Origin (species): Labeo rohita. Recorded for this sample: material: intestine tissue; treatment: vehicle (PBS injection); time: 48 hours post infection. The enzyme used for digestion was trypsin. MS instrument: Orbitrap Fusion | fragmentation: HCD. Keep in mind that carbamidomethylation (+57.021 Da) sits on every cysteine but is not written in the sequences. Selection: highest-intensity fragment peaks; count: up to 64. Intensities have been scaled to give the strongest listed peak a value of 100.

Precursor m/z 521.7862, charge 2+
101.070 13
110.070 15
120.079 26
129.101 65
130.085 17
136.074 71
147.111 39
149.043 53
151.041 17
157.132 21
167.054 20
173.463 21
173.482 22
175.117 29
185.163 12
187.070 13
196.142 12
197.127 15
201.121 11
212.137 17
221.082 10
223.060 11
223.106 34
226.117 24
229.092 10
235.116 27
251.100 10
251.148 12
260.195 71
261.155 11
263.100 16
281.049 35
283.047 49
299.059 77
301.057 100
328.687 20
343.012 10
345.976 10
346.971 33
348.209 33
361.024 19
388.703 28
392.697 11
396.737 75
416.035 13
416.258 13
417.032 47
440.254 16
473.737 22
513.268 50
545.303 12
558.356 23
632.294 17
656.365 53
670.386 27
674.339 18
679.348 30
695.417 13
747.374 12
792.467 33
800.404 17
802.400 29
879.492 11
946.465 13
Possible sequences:
  YSPHLLANK (confident)
Elemental formula: C48H75N13O13; Error: -2.8 ppm; Share of listed intensity explained: 30%; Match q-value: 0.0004; Precursor neutral mass: 1041.558 Da; Order taken from the database: L5-A7
Peak assignments:
396.737 y7^2
136.074 imm(Y)
129.101 y1-18
513.268 prec-17^2
147.111 y1
223.106 a2
348.209 y6^2
792.467 y7
558.356 y5
130.085 y1-17
440.254 y8^2
110.070 imm(H)
695.417 y6
261.155 y2
879.492 y8
251.100 b2